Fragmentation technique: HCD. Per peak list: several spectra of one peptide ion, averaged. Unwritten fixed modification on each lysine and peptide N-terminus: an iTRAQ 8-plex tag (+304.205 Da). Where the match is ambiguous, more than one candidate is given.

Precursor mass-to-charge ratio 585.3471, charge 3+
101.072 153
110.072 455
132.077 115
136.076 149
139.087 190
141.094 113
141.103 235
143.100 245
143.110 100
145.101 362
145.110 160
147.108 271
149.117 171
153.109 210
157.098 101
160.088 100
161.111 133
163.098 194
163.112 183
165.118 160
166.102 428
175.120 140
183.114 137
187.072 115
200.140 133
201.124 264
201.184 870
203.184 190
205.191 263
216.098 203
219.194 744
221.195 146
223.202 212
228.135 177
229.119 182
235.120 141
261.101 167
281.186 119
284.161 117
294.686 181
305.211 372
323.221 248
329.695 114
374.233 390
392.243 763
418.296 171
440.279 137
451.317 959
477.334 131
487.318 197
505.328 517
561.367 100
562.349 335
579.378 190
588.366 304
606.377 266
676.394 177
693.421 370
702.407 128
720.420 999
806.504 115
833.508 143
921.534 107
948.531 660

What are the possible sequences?
SITNIDLNQK
Confidence: very strong, 99%

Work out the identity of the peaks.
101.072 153 Q immonium
110.072 455 ?
132.077 115 ?
136.076 149 ?
139.087 190 ?
141.094 113 ?
141.103 235 ?
143.100 245 ?
143.110 100 ?
145.101 362 ?
145.110 160 ?
147.108 271 ?
149.117 171 ?
153.109 210 ?
157.098 101 ?
160.088 100 ?
161.111 133 ?
163.098 194 ?
163.112 183 ?
165.118 160 ?
166.102 428 ?
175.120 140 ?
183.114 137 ?
187.072 115 ?
200.140 133 ?
201.124 264 ?
201.184 870 ?
203.184 190 ?
205.191 263 ?
216.098 203 ?
219.194 744 ?
221.195 146 ?
223.202 212 ?
228.135 177 ?
229.119 182 ?
235.120 141 ?
261.101 167 ?
281.186 119 ?
284.161 117 ?
294.686 181 ?
305.211 372 cleaved tag
323.221 248 ?
329.695 114 ?
374.233 390 ?
392.243 763 b1
418.296 171 ?
440.279 137 ?
451.317 959 y1
477.334 131 a2
487.318 197 b2-H2O
505.328 517 b2
561.367 100 y2-H2O
562.349 335 y2-NH3
579.378 190 y2
588.366 304 b3-H2O
606.377 266 b3
676.394 177 y3-NH3
693.421 370 y3
702.407 128 b4-H2O
720.420 999 b4
806.504 115 y4
833.508 143 b5
921.534 107 y5
948.531 660 b6

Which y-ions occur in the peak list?
y1, y2, y3, y4 and y5.

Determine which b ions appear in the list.
b1, b2, b3, b4, b5 and b6.

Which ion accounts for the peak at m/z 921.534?
mz=921.534; ion=y5; description=the last 5 residues (DLNQK), charge 1+